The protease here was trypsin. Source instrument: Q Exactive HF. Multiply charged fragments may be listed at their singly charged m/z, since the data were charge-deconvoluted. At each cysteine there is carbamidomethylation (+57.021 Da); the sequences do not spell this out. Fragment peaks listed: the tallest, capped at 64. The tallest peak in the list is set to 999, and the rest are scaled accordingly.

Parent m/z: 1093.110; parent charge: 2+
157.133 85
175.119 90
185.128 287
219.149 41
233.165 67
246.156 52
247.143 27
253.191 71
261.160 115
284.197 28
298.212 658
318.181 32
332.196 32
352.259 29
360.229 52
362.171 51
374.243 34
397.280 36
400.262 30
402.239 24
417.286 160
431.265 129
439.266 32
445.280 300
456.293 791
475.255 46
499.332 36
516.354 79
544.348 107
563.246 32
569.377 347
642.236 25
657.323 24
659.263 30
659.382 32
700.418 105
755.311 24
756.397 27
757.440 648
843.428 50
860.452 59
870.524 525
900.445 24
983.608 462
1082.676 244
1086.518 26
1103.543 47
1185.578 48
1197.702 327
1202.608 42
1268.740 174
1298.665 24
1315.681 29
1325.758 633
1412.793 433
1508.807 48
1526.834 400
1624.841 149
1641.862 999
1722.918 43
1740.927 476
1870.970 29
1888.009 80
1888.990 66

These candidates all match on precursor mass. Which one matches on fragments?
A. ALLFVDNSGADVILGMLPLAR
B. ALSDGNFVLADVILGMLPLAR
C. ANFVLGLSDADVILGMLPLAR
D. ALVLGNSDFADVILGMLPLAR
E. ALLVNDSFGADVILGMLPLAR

ALLFVDNSGADVILGMLPLAR, choice A. Ion matches (b and y): 26 for A, 15 for B, 14 for C, 17 for D and 20 for E.

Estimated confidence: 99%
Explained peaks: 1641.86 (y16) | 456.29 (y4) | 298.21 (b3) | 757.44 (y7) | 1325.76 (y13) | 870.52 (y8) | 1740.93 (y17) | 983.61 (y9) | 1412.79 (y14) | 1526.83 (y15) | 569.38 (y5) | 1197.70 (y11) | 445.28 (b4) | 185.13 (b2) | 1082.68 (y10) | 1268.74 (y12) | 417.29 (a4) | 1624.84 (y16-NH3) | 261.16 (internal-LF) | 544.35 (b5) | 700.42 (y6) | 175.12 (y1) | 157.13 (a2) | 1888.01 (y18) | 516.35 (a5) | 233.17 (internal-LF-CO) | 860.45 (b8) | 246.16 (y2) | 360.23 (internal-LFV) | 362.17 (internal-FVD) | 843.43 (b8-NH3) | 1185.58 (b12-NH3) | 1103.54 (b11) | 475.26 (internal-LFVD) | 1722.92 (y17-H2O) | 1202.61 (b12) | 219.15 (internal-FV-CO) | 374.24 (internal-LLF) | 659.38 (b6) | 439.27 (y4-NH3) | 1315.68 (b13) | 1870.97 (y18-NH3) | 284.20 (internal-ILG) | 756.40 (b7-NH3) | 247.14 (internal-FV) | 1086.52 (b11-NH3) | 1298.67 (b13-NH3) | 900.45 (b9-NH3)